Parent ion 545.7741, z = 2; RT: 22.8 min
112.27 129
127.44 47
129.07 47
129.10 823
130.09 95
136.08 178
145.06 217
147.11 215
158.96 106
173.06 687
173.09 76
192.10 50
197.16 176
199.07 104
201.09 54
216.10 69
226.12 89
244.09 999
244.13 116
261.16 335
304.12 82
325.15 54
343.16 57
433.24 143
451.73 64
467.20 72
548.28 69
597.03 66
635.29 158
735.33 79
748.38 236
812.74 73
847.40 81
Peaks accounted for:
m/z 147.11: y1 +K
m/z 261.16: y2 +N
m/z 433.24: y4 +TA
m/z 635.29: y6 +SD
m/z 748.38: y7 +I
m/z 173.06: b2 +DG
m/z 244.09: b3 +A
m/z 343.16: b4 +V
m/z 129.10: y1-H2O
m/z 130.09: y1-NH3
m/z 244.13: y2-NH3
m/z 325.15: b4-H2O
m/z 145.06: a2
m/z 216.10: a3
m/z 129.07: int. GA
m/z 173.09: int. TA
m/z 304.12: int. SDT
Peptide candidates: {"DGAVISDTANK": "99%"}
Chemical formula: C44H75N13O19
Monoisotopic mass: 1089.5302 Da
Error: +3.1 ppm
Cleavages seen: 7 of 10
Protein: Phosphonate-transporting ATPase (TPE_0414, S5ZS69)
Residues: 219-229
Precursor neutral mass: 1089.534 Da

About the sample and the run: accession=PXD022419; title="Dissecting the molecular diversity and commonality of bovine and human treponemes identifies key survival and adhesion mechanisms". Experimental condition: organism: Treponema pedis; material: cell pellet. The protease here was trypsin. For these measurements the instrument was Q Exactive.